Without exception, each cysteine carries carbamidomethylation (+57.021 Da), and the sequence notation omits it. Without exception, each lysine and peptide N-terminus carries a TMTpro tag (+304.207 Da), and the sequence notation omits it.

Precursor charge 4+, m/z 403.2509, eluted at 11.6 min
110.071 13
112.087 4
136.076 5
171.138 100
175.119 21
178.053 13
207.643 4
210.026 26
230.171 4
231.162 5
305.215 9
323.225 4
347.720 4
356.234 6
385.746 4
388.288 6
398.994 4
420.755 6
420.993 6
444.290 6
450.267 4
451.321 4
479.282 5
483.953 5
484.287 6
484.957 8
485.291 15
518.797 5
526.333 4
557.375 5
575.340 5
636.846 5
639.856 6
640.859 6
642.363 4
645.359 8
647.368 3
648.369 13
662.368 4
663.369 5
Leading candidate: RIHEYKR
Probability: 99%
Modifications: only the fixed ones
Elemental formula: C60[13C]14H122N18[15N]4O17
Calculated monoisotopic mass: 1608.9709 Da
Error: +2.2 ppm
Explained intensity: 27%
Bond coverage: 5 of 6
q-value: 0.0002
Residues the ladder does not order: Y5-K6
Matched peaks: {"110.071": "imm. H", "112.087": "imm. R-NH3", "136.076": "imm. Y", "175.119": "y1", "231.162": "b1 2+", "305.215": "whole tag", "347.720": "b3-NH3 2+", "356.234": "b3 2+", "385.746": "y3 2+", "398.994": "precursor-NH3 4+", "420.755": "b4 2+", "450.267": "y4 2+", "518.797": "y5 2+", "557.375": "b2-NH3", "575.340": "y6 2+"}

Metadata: Organism: Mus musculus. Sample details: material: heart. Protease: trypsin. Which instrument and fragmentation? Orbitrap Fusion Lumos and HCD.